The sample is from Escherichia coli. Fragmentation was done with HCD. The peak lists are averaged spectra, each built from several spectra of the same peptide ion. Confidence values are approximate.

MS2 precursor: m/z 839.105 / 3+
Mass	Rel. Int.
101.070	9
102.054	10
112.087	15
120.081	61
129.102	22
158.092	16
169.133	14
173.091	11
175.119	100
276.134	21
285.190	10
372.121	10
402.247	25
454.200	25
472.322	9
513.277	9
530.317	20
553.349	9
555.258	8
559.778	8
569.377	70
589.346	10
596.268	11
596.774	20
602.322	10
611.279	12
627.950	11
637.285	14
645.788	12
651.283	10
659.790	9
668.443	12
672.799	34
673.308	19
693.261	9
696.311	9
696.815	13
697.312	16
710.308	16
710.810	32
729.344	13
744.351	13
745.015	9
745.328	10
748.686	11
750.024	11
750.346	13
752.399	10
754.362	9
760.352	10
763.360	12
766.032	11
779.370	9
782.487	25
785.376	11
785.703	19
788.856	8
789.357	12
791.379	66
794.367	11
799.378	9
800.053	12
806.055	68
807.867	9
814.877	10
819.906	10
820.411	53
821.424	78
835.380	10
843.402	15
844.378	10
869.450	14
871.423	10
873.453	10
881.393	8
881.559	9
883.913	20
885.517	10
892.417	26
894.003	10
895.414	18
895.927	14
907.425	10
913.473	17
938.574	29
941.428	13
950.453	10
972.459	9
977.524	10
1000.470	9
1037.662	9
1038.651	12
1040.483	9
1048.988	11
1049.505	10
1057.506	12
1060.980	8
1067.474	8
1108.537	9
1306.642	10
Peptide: C[+57.0215]DLIADGIIGAVAE[+79.9663]VGVNVPVVVR
ID confidence: strong
Competing matches: n/a
Molecular formula: C107H184N29O36PS
Theoretical neutral mass: 2514.2917 Da
Protein match: Succinate--CoA ligase [ADP-forming] subunit beta (sucC, P0A836)
Protein positions: 325-348
Taxon: Escherichia coli
Order taken from the database: C1-G7, I8-E14
Assignments: y1 175.119, y4 472.322, y5 569.377, y5++ 285.190, y6 668.443, y7 782.487, y8 881.559, y9 938.574, y10 1037.662, b7 745.328, y1-NH3 158.092, b5-H2O 555.258, immonium R-NH3 112.087